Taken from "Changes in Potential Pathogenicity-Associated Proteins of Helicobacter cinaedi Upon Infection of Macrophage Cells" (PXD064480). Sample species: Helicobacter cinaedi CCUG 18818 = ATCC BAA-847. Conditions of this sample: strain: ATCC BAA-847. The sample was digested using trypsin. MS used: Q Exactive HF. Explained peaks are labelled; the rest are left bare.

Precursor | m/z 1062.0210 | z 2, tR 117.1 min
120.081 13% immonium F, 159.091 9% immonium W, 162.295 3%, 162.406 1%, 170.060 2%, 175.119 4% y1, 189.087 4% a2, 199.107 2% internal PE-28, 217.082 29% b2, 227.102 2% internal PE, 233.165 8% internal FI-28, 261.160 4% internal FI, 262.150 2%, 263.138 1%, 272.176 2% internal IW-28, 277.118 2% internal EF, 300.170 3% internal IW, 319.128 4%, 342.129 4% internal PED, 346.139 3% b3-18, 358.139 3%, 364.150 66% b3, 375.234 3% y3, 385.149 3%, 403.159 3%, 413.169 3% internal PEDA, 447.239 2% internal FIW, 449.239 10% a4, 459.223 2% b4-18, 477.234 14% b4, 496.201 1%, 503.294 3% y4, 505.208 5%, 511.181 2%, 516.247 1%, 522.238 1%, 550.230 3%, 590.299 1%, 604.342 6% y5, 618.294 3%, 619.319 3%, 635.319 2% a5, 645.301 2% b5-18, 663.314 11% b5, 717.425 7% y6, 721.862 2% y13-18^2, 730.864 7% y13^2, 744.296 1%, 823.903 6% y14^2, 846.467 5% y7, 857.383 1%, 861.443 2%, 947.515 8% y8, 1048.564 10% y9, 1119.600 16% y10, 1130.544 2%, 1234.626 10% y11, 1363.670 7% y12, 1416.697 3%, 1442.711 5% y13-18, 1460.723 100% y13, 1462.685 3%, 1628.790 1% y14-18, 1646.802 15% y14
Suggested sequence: SEFIWPEDATTELTQSIR (99%)
Modified residues: none
Chemical formula: C94H143N23O33
Calculated monoisotopic mass: 2122.0219 Da
Precursor mass error: +2.6 ppm
Matched intensity: 88%
Backbone bonds with an ion: 15 of 17
Order not fixed by the main ion series: S1-E2, S16-I17